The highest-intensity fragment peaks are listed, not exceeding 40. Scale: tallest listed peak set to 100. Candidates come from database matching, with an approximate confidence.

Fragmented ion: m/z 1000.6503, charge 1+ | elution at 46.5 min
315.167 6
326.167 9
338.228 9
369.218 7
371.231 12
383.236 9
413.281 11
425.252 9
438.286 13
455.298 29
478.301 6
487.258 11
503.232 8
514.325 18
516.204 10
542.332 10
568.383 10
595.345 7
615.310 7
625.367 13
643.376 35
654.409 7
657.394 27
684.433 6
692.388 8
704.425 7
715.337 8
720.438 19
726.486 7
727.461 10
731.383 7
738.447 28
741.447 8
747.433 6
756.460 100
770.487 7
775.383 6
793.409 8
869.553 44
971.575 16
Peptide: KQVVSTLLI (secure, 99%)
Elemental formula: C46H85N11O13
Backbone bonds with an ion: 5 of 8
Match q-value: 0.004
Peak assignments: [(455.298, "b4"), (542.332, "b5 +S"), (643.376, "b6 +T"), (756.460, "b7 +L"), (869.553, "b8 +L"), (726.486, "y7-18"), (625.367, "b6-18"), (738.447, "b7-18")]

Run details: Species sampled: Homo sapiens. Experimental condition: material: pancreatic islets; clinical group: non-diabetic donor; treatment: none (untreated); extract: HLA class I-bound peptides (W6/32 immunoprecipitation). Undigested sample; no protease applied. The data come from timsTOF SCP.